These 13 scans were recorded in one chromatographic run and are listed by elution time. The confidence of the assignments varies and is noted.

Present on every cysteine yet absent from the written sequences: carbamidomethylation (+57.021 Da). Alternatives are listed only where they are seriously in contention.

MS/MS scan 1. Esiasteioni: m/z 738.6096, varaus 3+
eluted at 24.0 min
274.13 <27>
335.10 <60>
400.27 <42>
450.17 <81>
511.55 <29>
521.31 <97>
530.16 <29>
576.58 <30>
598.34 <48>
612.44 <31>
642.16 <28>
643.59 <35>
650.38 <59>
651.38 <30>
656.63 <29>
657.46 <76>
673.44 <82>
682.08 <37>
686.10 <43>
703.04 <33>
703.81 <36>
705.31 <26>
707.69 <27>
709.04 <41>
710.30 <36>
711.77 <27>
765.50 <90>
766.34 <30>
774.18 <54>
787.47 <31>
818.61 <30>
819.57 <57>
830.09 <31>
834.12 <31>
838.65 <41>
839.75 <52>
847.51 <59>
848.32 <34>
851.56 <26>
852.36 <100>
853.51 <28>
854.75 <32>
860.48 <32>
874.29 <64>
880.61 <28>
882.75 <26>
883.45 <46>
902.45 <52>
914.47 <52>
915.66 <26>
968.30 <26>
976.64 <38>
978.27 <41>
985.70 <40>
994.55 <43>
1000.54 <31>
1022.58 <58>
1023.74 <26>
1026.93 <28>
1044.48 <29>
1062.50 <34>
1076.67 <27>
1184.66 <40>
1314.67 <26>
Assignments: y2 335.10, y3 450.17, y4 521.31, y5 650.38, y6 765.50, y7 852.36, y11++ 656.63, y16++ 914.47, y17++ 994.55, b6 673.44, b7 787.47, b8 902.45, b9 1062.50, b12++ 682.08, b15++ 847.51, b16++ 882.75, y12-H2O++ 705.31, b9-H2O 1044.48, y5 isotope 651.38, y6 isotope 766.34, y7 isotope 853.51
Candidate: LLCNGDNDCGDQSDEAN(+0.98)CR
P(correct): 0.90
Chemical formula: C81H128N28O39S3 | Error: +0.6 ppm | From protein: Complement component C8 beta chain (C8B, P07358) | Neutral mass: 2212.807 Da

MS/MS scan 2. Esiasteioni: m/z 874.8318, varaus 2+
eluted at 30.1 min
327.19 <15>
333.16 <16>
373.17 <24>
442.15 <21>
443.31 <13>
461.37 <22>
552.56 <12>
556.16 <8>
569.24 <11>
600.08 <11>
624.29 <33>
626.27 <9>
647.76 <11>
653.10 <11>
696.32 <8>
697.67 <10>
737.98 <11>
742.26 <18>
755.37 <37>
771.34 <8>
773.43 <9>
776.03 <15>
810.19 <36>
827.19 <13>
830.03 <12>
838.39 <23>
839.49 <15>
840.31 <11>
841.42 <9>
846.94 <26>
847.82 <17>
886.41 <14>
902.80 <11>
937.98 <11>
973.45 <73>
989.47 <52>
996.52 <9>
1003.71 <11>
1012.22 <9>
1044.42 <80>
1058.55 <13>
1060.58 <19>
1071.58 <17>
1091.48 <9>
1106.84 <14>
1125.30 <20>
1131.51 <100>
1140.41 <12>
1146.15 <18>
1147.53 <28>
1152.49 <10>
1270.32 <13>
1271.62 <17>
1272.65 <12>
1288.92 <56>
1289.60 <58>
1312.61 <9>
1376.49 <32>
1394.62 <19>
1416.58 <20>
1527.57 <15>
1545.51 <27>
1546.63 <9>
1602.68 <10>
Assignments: none made
Candidate: unassigned
Neutral mass: 1747.649 Da

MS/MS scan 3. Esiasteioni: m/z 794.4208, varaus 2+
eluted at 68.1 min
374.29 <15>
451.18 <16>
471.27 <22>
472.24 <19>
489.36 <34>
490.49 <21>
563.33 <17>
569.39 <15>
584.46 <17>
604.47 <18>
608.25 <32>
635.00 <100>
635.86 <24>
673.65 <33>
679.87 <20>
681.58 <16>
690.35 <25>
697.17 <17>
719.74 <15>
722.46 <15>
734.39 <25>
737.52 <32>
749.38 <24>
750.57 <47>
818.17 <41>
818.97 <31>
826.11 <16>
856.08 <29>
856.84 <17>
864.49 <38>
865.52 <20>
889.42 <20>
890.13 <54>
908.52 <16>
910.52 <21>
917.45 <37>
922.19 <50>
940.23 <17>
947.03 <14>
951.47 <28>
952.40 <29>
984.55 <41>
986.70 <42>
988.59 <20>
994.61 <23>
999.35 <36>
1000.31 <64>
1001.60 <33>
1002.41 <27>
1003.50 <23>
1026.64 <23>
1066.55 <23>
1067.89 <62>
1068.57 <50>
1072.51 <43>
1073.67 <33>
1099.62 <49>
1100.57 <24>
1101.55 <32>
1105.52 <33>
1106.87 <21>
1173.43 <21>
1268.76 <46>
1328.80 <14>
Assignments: y4 489.36, y5 604.47, y7 864.49, y8 1001.60, y9 1072.51, y11 1268.76, y11++ 635.00, b8 984.55, b9 1099.62, b11 1328.80, b5-H2O 569.39, y7 isotope 865.52, y9 isotope 1073.67, b9 isotope 1100.57
Candidate: K(+27.99)YPVAHFIDQTLK
P(correct): 0.70
Close rivals: (+27.99)-KYPVAHFIDQTLK (0.15)
The site of the modification is ambiguous.
From protein: Plasma protease C1 inhibitor (SERPING1, P05155) | Neutral mass: 1586.827 Da

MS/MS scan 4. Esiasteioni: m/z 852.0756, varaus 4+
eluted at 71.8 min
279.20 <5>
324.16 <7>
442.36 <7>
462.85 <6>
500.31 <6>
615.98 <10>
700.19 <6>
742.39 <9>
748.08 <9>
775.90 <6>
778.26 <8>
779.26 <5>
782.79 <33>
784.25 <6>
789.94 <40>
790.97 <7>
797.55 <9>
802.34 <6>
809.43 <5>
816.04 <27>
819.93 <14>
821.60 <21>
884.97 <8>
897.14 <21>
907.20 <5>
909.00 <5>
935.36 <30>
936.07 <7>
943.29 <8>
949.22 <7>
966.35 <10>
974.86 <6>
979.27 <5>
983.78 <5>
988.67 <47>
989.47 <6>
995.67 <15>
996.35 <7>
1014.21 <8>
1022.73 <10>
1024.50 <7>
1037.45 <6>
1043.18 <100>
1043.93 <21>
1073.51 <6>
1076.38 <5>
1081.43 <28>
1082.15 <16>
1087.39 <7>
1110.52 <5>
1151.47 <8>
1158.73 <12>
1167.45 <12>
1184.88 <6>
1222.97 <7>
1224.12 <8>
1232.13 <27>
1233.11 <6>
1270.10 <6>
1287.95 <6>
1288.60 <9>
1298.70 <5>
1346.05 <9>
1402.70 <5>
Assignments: y6++ 324.16, y8++ 462.85, y10 1110.52, y13++ 748.08, y17++ 1022.73, y19+++ 778.26, y20+++ 821.60, y21++ 1287.95, y22+++ 897.14, y23+++ 935.36, y24+++ 988.67, y25+++ 1043.18, y26+++ 1081.43, b2 279.20, b3 442.36, b7 943.29, b15++ 1024.50, a6 802.34
Candidate: YDYCDILECEEECMHCSGENYDGKISK picked at isotope +1
P(correct): 0.50
Close rivals: YDYCDILECEEECMHCSGEN(+0.98)YDGKISK (0.20)
Deamidation and a 13C precursor both add about 1 Da.
Neutral mass: 3404.273 Da (M+1 peak)

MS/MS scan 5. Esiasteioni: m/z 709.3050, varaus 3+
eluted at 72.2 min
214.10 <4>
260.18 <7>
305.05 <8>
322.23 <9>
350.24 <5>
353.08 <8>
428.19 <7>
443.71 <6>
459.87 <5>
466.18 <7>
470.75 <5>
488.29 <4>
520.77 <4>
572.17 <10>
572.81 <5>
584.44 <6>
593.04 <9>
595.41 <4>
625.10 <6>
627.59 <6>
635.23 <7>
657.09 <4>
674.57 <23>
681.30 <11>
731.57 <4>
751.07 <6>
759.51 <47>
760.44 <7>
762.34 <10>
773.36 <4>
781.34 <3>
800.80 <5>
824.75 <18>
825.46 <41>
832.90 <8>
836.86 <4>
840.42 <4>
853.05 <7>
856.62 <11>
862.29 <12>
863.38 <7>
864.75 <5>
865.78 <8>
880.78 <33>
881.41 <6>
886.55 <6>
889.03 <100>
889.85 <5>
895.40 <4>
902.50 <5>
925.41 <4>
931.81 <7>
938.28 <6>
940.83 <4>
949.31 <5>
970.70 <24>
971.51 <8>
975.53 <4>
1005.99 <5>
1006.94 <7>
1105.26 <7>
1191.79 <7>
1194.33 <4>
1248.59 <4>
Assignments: y5 572.17, y9 975.53, y9++ 488.29, y11 1248.59, y12++ 674.57, y14++ 759.51, y15++ 824.75, y16++ 889.03, y16+++ 593.04, y17++ 970.70, b2 350.24, b4++ 305.05, b6-NH3 762.34, a2 322.23
Candidate: WYQMGIVSWGEGCD(-18.01)RDGK
P(correct): 0.40
Close rivals: WYQMGIVSWGEGCDRD(-18.01)GK (0.40)
The site of the modification is ambiguous.
Neutral mass: 2124.893 Da

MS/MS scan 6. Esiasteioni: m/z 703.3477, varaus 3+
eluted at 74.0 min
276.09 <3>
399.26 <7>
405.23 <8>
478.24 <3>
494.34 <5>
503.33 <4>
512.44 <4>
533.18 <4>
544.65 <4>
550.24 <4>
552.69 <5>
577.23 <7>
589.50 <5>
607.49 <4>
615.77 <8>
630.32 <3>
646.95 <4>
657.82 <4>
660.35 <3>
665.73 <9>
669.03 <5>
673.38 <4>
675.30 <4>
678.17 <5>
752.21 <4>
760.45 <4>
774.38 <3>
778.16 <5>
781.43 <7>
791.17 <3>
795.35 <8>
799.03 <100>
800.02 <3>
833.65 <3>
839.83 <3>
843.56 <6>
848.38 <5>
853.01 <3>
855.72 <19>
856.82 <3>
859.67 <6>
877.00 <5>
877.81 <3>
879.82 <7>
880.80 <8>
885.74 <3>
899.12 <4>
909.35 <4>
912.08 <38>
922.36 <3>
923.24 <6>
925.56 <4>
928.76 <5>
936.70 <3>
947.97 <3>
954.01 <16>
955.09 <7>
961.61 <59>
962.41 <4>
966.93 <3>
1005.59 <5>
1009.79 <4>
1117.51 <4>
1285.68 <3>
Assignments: y2 276.09, y12++ 665.73, y15++ 799.03, y16++ 855.72, y17++ 912.08, y18++ 961.61, b4 399.26, b5 512.44, b16++ 795.35, b17++ 859.67, b5-H2O 494.34
Candidate: SVVLIPLGAVDDGEHSQN(+0.98)EK
P(correct): 0.60
Close rivals: SVVLIPLGAVDDGEHSQ(+0.98)NEK (0.20)
The site of the modification is ambiguous.
Neutral mass: 2107.021 Da

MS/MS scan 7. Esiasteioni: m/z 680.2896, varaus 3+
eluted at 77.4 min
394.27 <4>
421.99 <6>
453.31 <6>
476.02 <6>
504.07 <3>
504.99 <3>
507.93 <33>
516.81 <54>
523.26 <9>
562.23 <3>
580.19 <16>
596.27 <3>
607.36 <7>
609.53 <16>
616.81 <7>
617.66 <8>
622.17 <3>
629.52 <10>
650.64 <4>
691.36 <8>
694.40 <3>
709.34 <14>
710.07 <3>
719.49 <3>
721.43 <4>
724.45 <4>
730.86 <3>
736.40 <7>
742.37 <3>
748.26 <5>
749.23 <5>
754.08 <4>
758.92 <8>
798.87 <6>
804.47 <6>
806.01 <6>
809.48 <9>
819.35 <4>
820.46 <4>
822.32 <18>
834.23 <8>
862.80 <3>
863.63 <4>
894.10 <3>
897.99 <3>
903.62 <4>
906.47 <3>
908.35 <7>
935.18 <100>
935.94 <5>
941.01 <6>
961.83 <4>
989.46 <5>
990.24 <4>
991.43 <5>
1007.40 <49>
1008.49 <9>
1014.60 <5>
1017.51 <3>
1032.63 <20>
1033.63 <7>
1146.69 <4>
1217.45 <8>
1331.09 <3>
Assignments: y4 523.26, y5 580.19, y6 709.34, y7 822.32, y8 935.18, y9 1032.63, y9++ 516.81, b5 622.17, b6 736.40, b8 908.35, b9 1007.40, b11 1217.45, b11++ 609.53, b14++ 758.92, b15++ 809.48, y5-H2O 562.23, y6-H2O 691.36, y7-H2O 804.47, y9-H2O++ 507.93, b7-NH3 834.23, b9 isotope 1008.49, y9 isotope 1033.63
Candidate: CGPCFNN(+0.98)GVPILEGTSCR
P(correct): 0.95
Chemical formula: C83H131N25O29S3 | Error: -11.6 ppm | From protein: Complement component C8 alpha chain (C8A, P07357) | Neutral mass: 2037.847 Da

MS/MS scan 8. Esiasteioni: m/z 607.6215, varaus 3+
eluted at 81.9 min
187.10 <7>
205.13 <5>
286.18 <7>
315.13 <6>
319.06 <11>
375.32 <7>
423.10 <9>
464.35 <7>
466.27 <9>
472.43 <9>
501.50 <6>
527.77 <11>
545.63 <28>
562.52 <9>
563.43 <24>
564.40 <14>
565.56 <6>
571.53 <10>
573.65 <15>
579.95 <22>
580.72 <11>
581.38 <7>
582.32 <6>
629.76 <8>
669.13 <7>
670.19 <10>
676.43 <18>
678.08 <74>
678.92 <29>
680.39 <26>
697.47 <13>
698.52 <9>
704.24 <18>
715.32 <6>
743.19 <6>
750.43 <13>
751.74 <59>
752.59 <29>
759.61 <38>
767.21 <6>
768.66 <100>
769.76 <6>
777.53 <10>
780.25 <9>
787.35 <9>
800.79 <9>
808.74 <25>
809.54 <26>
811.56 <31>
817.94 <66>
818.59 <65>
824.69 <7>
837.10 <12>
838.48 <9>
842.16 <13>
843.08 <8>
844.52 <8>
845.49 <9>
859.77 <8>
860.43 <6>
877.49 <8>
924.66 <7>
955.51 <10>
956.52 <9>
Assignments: y6 697.47, y7 844.52, y7++ 423.10, y8++ 472.43, y10++ 629.76, y11++ 678.08, y12++ 751.74, y12+++ 501.50, y13++ 808.74, y14++ 837.10, b2 205.13, b3 319.06, b4 466.27, b5 563.43, b7 877.49, b9++ 562.52, b11++ 670.19, y4-H2O 464.35, y6-NH3 680.39, b2-H2O 187.10, b7-NH3 860.43
Candidate: M(+15.99)GNFPWQVFTNIHGR picked at isotope +1
P(correct): 0.75
Close rivals: M(+15.99)GNFPWQVFTN(+0.98)IHGR (0.10)
Deamidation and a 13C precursor both add about 1 Da.
From protein: Complement C1r subcomponent (C1R, P00736) | Neutral mass: 1819.843 Da (M+1 peak)

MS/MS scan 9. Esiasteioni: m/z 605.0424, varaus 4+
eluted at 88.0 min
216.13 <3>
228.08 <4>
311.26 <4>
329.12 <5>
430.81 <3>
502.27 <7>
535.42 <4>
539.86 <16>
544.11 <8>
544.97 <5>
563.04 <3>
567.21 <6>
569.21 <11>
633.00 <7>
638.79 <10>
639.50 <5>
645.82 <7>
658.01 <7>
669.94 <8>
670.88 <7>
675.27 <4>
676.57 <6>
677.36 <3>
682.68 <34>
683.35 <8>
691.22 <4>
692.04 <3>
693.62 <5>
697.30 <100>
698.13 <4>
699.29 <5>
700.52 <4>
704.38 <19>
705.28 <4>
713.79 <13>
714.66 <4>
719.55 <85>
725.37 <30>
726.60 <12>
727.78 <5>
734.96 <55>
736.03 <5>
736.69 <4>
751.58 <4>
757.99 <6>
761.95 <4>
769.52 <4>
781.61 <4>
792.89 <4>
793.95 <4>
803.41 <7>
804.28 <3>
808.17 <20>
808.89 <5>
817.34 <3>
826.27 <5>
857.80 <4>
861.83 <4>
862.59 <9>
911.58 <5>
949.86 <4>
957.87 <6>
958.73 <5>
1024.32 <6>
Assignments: y5 567.21, y10 1024.32, y12++ 645.82, y13++ 719.55, y14++ 792.89, y17+++ 638.79, y18+++ 682.68, y19+++ 725.37, b12++ 697.30, y8-H2O 862.59
Candidate: SGVQMNTNFFHESGLEAHVALK picked at isotope +1
P(correct): 0.55
Close rivals: SGVQMNTN(+0.98)FFHESGLEAHVALK (0.20); SGVQMN(+0.98)TNFFHESGLEAHVALK (0.10)
From protein: Apolipoprotein B-100 (APOB, P04114) | Neutral mass: 2416.140 Da (M+1 peak)

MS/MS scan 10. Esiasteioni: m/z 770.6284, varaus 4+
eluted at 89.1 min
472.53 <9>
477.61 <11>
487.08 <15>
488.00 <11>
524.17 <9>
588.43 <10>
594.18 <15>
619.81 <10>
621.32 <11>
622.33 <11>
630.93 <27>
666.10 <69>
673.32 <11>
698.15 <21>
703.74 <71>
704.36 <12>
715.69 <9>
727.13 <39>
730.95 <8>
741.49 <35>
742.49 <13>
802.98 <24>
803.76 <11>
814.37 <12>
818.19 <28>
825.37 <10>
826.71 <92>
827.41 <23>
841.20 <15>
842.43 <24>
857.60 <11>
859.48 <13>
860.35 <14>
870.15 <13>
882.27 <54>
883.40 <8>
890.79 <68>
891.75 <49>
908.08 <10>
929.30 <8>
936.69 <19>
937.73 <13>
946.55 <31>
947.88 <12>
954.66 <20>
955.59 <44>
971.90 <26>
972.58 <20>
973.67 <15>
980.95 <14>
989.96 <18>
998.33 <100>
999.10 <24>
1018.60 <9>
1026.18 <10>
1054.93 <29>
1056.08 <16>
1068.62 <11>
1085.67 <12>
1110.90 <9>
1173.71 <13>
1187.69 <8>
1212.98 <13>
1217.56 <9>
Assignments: y4 524.17, y5 621.32, y8 936.69, y13++ 727.13, y15++ 826.71, y16++ 890.79, y17++ 954.66, y18++ 998.33, y18+++ 666.10, y19+++ 703.74, y20+++ 741.49, b6 673.32, b7 859.48, b8 972.58, b9 1085.67, b14++ 814.37, y8 isotope 937.73, b8 isotope 973.67
Candidate: LQETSNWLLSQQQAD(-18.01)GSFQDLSPVIHR
P(correct): 0.55
Close rivals: LQETSNWLLSQQQADGSFQD(-18.01)LSPVIHR (0.15); LQETSNWLLSQQQADGS(-18.01)FQDLSPVIHR (0.10); LQETSNWLLSQQQADGSFQDLS(-18.01)PVIHR (0.05)
The site of the modification is ambiguous.
From protein: Complement C4-B (C4B, P0C0L5) | Neutral mass: 3078.484 Da

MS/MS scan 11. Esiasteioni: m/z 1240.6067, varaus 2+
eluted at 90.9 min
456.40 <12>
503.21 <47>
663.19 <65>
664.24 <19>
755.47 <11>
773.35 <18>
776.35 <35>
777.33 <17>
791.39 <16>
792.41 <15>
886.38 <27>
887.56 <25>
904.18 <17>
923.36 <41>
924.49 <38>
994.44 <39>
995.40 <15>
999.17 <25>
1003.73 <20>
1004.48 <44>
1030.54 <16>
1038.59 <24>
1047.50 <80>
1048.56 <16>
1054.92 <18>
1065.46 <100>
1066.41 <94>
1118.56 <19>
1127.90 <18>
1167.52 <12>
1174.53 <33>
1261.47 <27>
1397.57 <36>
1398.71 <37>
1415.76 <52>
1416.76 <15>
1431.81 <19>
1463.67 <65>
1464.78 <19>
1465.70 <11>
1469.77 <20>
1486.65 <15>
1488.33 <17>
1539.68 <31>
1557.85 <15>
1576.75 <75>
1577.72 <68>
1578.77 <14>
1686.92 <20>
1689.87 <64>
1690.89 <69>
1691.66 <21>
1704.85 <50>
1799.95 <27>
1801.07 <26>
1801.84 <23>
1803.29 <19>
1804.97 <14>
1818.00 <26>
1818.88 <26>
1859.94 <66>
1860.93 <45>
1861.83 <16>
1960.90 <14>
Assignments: y5 503.21, y6 663.19, y7 776.35, y8 923.36, y9 994.44, y10 1065.46, y12 1261.47, y14 1463.67, y15 1576.75, y16 1689.87, y18 1859.94, y19++ 999.17, b8 791.39, b14 1415.76, b15 1486.65, b16 1557.85, b17 1704.85, b18 1818.00, b8-H2O 773.35, b9-H2O 886.38, b16-H2O 1539.68, b17-H2O 1686.92, b18-H2O 1799.95, y20++ or y10-H2O 1047.50, y6 isotope 664.24, y7 isotope 777.33, y9 isotope 995.40, b14 isotope 1416.76, y14 isotope 1464.78, y15 isotope 1577.72, y16 isotope 1690.89, b18-H2O isotope 1801.07, b18 isotope 1818.88, y18 isotope 1860.93
Candidate: EVGTPHGIILDSVD(-18.01)AAFICPGSSR
P(correct): 0.65
Close rivals: EVGTPHGIILD(-18.01)SVDAAFICPGSSR (0.20); EVGTPHGIILDS(-18.01)VDAAFICPGSSR (0.05)
The site of the modification is ambiguous.
From protein: Hemopexin (HPX, P02790) | Neutral mass: 2479.199 Da

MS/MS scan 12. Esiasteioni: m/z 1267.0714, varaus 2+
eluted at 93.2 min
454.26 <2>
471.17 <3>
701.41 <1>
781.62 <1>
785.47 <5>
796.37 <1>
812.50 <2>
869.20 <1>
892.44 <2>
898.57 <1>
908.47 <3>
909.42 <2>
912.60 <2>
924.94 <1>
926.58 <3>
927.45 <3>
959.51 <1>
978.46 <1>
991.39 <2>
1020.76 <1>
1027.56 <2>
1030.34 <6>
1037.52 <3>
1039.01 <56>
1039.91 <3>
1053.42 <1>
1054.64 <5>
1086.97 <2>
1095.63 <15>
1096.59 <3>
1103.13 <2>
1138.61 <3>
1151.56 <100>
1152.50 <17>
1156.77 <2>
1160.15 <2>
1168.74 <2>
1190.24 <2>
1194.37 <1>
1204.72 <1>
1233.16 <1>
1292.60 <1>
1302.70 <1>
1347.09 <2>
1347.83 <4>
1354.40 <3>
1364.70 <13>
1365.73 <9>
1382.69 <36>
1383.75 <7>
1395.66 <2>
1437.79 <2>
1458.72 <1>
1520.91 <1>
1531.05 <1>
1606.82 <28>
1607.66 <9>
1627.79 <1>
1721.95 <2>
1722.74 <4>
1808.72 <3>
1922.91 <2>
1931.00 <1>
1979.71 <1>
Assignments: y6 785.47, y9 1054.64, y10 1151.56, y12 1395.66, y14 1606.82, y16 1808.72, y19++ 1039.01, y20++ 1095.63, y21++ 1160.15, b8 812.50, b9 927.45, b11 1138.61, b13 1382.69, y9-NH3 1037.52, b13-H2O 1364.70, y10 isotope 1152.50, b13 isotope 1383.75, y14 isotope 1607.66
Candidate: TLEIPGNSDPNMIPDGD(-18.01)FNSYVR
P(correct): 0.45
Close rivals: TLEIPGNSDPNMIPD(-18.01)GDFNSYVR (0.45)
The site of the modification is ambiguous.
Neutral mass: 2532.128 Da

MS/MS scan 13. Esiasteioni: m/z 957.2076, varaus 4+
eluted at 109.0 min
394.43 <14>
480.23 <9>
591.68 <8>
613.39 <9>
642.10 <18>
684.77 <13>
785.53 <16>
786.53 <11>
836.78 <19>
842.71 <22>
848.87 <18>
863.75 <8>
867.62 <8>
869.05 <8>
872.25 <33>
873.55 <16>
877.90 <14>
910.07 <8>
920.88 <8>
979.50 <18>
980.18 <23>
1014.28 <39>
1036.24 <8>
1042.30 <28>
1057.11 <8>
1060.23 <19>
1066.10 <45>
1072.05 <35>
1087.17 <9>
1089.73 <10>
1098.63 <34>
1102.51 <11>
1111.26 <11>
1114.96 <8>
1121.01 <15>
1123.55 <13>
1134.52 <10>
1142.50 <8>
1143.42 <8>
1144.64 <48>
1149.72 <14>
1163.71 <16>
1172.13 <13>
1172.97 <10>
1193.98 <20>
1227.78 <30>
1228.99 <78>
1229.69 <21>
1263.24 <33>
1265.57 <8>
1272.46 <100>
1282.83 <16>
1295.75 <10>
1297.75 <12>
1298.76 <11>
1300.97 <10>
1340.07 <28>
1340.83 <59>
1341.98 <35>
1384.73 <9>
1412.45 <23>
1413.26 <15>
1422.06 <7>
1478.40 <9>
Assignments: y5 613.39, y8 872.25, b19++ 1098.63, b20++ 1172.13, b21++ 1228.99, b22++ 1272.46, b27+++ 1014.28, b22-H2O++ 1263.24, y23++ or y12-NH3 1265.57
Candidate: FATTFYQHLADSKNDNDNIFLSPLSISTAFAM(+15.99)TK picked at isotope +1
P(correct): 0.70
Close rivals: FATTFYQHLADSKNDN(+0.98)DNIFLSPLSISTAFAM(+15.99)TK (0.05); FATTFYQHLADSKN(+0.98)DNDNIFLSPLSISTAFAM(+15.99)TK (0.05)
Neutral mass: 3824.801 Da (M+1 peak)

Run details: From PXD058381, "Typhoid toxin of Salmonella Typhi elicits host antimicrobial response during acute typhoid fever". Source organism: Homo sapiens. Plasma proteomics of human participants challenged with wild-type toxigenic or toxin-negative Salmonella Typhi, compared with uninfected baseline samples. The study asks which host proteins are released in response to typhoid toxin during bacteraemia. Experimental condition: material: blood plasma, immunodepleted of 14 abundant proteins. Digest: trypsin. Spectra were acquired by CID fragmentation; the instrument was LTQ Orbitrap Elite. The fragment scans are low resolution (about ±0.5 m/z).